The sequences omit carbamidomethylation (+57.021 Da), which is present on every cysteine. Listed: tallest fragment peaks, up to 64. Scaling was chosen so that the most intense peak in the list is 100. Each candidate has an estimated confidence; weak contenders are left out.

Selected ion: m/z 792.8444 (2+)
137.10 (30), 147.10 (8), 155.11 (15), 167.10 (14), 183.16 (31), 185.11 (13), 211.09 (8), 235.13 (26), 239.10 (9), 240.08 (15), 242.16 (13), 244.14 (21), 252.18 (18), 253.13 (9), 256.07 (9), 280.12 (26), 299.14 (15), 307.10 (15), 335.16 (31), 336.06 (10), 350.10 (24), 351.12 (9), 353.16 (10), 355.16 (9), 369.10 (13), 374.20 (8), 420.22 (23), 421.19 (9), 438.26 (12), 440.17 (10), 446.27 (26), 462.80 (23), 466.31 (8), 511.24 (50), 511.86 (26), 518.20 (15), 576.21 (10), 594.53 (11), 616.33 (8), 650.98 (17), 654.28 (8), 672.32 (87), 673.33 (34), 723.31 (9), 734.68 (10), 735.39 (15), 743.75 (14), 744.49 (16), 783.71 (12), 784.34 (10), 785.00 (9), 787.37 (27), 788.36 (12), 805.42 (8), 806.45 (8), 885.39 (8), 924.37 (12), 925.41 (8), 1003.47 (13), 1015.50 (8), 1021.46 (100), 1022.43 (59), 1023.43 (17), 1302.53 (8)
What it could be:
* EGS[+79.9663]PIPHDPEFGSK[+8.0142] (99%)
PTMs: phosphorylation on S3 and a heavy SILAC label on K14
Formula: C60[13C]6H98N15[15N]2O26P
Intensity explained: 53%
Protein match: Forkhead box protein K1 (FOXK1, P85037)
Protein positions: 443-456
Taxon: Homo sapiens
What each peak is: y1+ (155.11), y2+ (242.16), y3+ (299.14), y4+ (446.27), y6+ (672.32), y7+ (787.37), y8+ (924.37), y8++ (462.80), y9+ (1021.46), y9++ (511.24), y11++ (616.33), y1-H2O+ (137.10), y6-H2O+ (654.28), y9-H2O+ (1003.47), y12-H3PO4++ (650.98), b3-H3PO4+ (256.07), b4-H3PO4+ (353.16), b5-H3PO4+ (466.31), a8+ (885.39), precursor-H3PO4++ (743.75), precursor-H2O++ (783.71), y6+ 13C (673.33), y7+ 13C (788.36), y8+ 13C (925.41), y9+ 13C (1022.43)

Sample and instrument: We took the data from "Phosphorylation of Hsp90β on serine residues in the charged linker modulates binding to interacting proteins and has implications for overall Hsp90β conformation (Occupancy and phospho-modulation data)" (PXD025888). The sample comes from Homo sapiens. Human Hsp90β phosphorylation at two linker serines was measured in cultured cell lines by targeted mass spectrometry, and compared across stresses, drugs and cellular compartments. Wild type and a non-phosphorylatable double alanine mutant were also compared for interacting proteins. Spectra were acquired on Orbitrap Fusion. The fragment scans are low resolution (about ±0.5 m/z).